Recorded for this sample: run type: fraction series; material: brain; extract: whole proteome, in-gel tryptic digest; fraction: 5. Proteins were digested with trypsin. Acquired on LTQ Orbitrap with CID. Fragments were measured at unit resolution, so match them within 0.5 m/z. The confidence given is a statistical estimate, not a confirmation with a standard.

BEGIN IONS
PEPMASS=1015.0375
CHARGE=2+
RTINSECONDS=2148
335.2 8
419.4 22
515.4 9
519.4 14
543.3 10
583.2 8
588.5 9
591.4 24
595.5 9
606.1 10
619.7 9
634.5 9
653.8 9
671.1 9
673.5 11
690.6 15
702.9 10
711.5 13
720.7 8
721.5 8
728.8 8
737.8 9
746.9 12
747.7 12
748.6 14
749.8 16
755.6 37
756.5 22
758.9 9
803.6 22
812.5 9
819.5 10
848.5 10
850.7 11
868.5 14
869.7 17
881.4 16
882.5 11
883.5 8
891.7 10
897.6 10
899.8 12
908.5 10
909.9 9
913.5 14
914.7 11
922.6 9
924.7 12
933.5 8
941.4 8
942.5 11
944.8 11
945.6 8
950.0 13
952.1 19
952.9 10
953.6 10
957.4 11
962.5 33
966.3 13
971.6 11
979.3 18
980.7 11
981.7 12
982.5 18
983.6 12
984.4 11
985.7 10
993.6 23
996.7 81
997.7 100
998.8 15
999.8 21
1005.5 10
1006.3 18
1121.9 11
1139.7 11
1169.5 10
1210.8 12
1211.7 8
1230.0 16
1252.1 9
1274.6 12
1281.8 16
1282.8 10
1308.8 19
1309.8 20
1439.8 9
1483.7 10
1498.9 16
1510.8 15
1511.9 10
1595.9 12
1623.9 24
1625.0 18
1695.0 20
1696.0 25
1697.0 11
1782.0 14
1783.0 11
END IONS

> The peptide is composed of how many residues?
22 amino acid residues.

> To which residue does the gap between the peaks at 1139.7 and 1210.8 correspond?
The gap comes to 71.1. The residue that fits is alanine (A), residue mass 71.0.

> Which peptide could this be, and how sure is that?
SVSTRPQPAGSAAASAALASTK, probability 99%

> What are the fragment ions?
y3 (335.2), y5 (519.4), y8 (748.6), y9 (819.5), y17 (1498.9), y21 2+ (971.6), b7 (756.5), b9 (924.7), b10 (981.7), b12 (1139.7), b13 (1210.8), b14 (1281.8), b16 (1439.8), b16 2+ (720.7), b17 (1510.8), b18 (1623.9), b19 (1695.0), b20 (1782.0), y21-H2O 2+ (962.5), a10 (953.6), p-H2O 2+ (1006.3), b13 isotope (1211.7), b14 isotope (1282.8), b17 isotope (1511.9), b18 isotope (1625.0), b19 isotope (1696.0), b20 isotope (1783.0)

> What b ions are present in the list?
b7, b9, b10, b12, b13, b14, b16, b17, b18, b19 and b20.

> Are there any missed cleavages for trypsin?
Missed cleavages: none.

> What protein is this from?
Synergin gamma (Synrg, Q5SV85), residues 636 to 657.